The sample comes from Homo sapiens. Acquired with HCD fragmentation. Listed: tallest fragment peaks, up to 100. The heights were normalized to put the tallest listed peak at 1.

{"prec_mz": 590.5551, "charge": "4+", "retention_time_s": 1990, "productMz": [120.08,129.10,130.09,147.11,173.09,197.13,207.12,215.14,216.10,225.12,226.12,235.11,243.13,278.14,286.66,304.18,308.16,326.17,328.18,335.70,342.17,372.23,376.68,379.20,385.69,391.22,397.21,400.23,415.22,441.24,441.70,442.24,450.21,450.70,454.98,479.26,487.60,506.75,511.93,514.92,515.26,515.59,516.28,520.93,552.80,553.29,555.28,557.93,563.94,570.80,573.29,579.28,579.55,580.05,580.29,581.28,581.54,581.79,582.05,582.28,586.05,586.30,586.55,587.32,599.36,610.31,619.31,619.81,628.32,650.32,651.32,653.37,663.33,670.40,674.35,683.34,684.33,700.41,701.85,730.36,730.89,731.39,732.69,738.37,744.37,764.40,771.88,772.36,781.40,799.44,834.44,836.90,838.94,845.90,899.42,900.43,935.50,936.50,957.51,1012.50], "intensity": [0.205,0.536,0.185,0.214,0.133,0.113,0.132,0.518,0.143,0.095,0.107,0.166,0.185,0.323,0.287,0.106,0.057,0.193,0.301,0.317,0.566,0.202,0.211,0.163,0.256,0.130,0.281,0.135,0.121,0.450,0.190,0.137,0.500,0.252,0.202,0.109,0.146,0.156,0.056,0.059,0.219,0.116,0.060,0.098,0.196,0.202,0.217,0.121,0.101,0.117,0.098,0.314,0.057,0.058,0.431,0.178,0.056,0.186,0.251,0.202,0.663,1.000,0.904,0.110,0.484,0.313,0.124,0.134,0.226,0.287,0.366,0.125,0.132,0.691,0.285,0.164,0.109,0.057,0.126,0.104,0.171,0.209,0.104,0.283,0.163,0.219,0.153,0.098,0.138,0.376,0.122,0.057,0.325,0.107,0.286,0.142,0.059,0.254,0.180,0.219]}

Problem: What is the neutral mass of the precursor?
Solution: Applying (m/z − 1.00728) × 4 yields 2358.191 Da.

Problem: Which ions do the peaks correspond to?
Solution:
- 120.08: imm(F)
- 129.10: y1-H2O
- 130.09: y1-NH3
- 147.11: y1
- 215.14: int. EL-CO
- 216.10: int. QS
- 225.12: int. EL-H2O
- 226.12: int. PQ
- 243.13: int. EL
- 278.14: b4(2+)
- 304.18: b2
- 335.70: y6(2+)
- 342.17: b5(2+)
- 372.23: y3
- 376.68: b6-H2O(2+)
- 385.69: b6(2+)
- 391.22: y7-H2O(2+)
- 400.23: y7(2+)
- 441.24: b3
- 441.70: b7-NH3(2+)
- 442.24: y8-NH3(2+)
- 450.21: b7(2+)
- 479.26: y9(2+)
- 487.60: y13(3+)
- 506.75: b8(2+)
- 520.93: b13(3+)
- 552.80: y10(2+)
- 553.29: y10(2+) isotope
- 555.28: b4
- 563.94: b14(3+)
- 570.80: b9(2+)
- 586.05: prec-H2O(4+)
- 586.30: prec-NH3(4+)
- 586.55: prec-NH3(4+) isotope
- 599.36: y5
- 610.31: y11(2+)
- 619.31: b10-H2O(2+)
- 619.81: b10-NH3(2+)
- 628.32: b10(2+)
- 653.37: y6-NH3
- 663.33: b17(3+)
- 670.40: y6
- 674.35: y12(2+)
- 683.34: b5
- 701.85: b11(2+)
- 730.36: b12(2+)
- 738.37: b19(3+)
- 771.88: b13-H2O(2+)
- 772.36: b13-NH3(2+)
- 799.44: y7
- 836.90: b14-NH3(2+)
- 838.94: y15(2+)
- 899.42: b7
- 957.51: y9
- 1012.50: b8

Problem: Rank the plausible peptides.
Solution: RFHNQSELKDFGTEAARPQK (0.99)

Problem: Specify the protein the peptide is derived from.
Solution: Sclerostin (SOST, Q9BQB4), residues 172 to 191.